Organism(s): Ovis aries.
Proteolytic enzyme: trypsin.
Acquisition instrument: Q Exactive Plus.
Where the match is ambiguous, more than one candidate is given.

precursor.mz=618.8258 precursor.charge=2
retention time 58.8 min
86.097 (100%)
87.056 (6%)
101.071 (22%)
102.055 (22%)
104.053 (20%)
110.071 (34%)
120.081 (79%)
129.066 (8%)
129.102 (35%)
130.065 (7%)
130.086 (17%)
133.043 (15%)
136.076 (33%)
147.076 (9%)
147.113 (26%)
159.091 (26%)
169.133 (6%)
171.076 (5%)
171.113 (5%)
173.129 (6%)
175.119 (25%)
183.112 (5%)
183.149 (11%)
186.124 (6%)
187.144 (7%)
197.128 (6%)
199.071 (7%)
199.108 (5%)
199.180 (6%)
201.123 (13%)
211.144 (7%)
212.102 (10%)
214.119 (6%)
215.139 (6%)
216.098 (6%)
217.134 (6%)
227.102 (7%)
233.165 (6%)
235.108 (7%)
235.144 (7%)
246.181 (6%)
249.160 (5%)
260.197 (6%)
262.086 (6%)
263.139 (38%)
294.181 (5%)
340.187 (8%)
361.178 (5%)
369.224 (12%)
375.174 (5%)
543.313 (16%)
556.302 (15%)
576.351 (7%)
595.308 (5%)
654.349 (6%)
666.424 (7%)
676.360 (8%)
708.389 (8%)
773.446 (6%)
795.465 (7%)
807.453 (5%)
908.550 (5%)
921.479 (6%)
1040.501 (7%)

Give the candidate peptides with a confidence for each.
ESVNVLDSFVK
Assignment confidence: very strong
Lower-ranked matches: none in contention

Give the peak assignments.
86.097 immonium L/I; 87.056 immonium N; 102.055 a1; 120.081 immonium F; 129.102 y1-H2O; 130.086 y1-NH3; 147.113 y1; 199.071 b2-H2O; 246.181 y2; 595.308 y5; 708.389 y6; 807.453 y7